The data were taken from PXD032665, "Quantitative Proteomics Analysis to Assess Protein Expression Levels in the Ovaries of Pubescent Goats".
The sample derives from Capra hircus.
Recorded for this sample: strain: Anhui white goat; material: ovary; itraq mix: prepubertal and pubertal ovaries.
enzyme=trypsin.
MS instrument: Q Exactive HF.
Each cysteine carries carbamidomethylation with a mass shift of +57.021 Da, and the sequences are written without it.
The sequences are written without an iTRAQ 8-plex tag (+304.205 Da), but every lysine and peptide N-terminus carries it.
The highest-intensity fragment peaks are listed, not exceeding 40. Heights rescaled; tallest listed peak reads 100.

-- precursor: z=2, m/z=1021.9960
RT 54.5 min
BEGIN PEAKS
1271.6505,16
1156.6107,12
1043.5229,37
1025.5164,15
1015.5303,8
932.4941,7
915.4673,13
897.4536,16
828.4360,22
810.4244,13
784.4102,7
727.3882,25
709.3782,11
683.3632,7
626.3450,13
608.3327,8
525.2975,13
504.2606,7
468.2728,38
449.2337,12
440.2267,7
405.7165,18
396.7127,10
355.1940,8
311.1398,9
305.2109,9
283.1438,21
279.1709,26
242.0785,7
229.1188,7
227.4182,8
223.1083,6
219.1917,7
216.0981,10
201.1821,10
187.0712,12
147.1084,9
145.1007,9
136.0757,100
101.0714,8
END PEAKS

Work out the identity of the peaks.
y2: 279.1709
b1: 468.2728
b2: 525.2975
b3: 626.3450
b4: 727.3882
b5: 828.4360
b6: 915.4673
b7: 1043.5229
b8: 1156.6107
b9: 1271.6505
b3-H2O: 608.3327
b4-H2O: 709.3782
b5-H2O: 810.4244
b6-H2O: 897.4536
b7-H2O: 1025.5164
a7: 1015.5303
int. DA: 187.0712
int. SQ: 216.0981
int. LD: 229.1188
int. YF-CO: 283.1438
int. YF: 311.1398
imm. Q: 101.0714
imm. Y: 136.0757
cleaved tag: 305.2109

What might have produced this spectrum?
YGTTTSQLDADGSYFL
Confidence in the match: very strong, 99%
Lower-ranked matches: none

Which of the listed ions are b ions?
b1, b2, b3, b4, b5, b6, b7, b8 and b9.

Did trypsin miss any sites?
Count: 0.

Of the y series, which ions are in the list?
y2.

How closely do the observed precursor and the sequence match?
Compared with the calculated m/z (1021.9966), the error amounts to -0.6 ppm.